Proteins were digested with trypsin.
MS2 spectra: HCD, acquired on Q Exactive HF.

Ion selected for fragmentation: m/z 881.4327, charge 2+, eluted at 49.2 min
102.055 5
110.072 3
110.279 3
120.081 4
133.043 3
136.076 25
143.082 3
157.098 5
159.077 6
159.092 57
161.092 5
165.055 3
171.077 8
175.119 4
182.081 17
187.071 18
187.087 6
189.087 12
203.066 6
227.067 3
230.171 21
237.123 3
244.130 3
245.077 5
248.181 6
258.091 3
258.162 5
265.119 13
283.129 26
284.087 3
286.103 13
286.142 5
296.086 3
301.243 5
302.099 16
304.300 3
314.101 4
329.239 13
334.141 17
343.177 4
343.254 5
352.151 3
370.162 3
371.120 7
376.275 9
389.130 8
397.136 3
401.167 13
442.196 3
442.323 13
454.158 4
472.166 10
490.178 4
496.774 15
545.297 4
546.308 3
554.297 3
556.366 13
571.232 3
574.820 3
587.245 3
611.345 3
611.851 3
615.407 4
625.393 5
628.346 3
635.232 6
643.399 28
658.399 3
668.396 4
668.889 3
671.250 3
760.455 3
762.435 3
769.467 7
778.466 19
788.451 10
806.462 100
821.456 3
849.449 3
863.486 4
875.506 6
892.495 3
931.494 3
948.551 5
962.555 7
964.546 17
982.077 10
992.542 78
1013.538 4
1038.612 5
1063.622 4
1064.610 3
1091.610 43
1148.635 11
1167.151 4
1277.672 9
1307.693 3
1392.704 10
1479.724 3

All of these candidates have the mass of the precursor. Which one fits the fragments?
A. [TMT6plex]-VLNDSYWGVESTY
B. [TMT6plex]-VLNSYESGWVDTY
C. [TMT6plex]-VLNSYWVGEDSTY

Answer C: [TMT6plex]-VLNSYWVGEDSTY.

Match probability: 0.99
Fragment ions: 102.055 Imm-E, 136.076 Imm-Y, 157.098 internal VG, 159.077 internal GE-CO, 159.092 Imm-W, 161.092 internal ST-CO, 171.077 internal ST-H2O, 182.081 y1, 187.071 internal GE, 189.087 internal ST, 203.066 internal DS, 227.067 internal ED-H2O, 230.171 whole tag, 245.077 internal ED, 265.119 y2-H2O, 283.129 y2, 284.087 internal GED-H2O, 286.142 internal VGE, 301.243 a1, 302.099 internal GED, 329.239 b1, 343.177 internal WVG, 352.151 y3-H2O, 370.162 y3, 389.130 internal GEDS, 401.167 internal VGED, 442.323 b2, 556.366 b3, 615.407 a4, 625.393 b4-H2O, 643.399 b4, 671.250 y6, 778.466 a5, 788.451 b5-H2O, 806.462 b5, 964.546 a6, 992.542 b6, 1063.622 a7, 1091.610 b7, 1148.635 b8, 1277.672 b9, 1392.704 b10, 1479.724 b11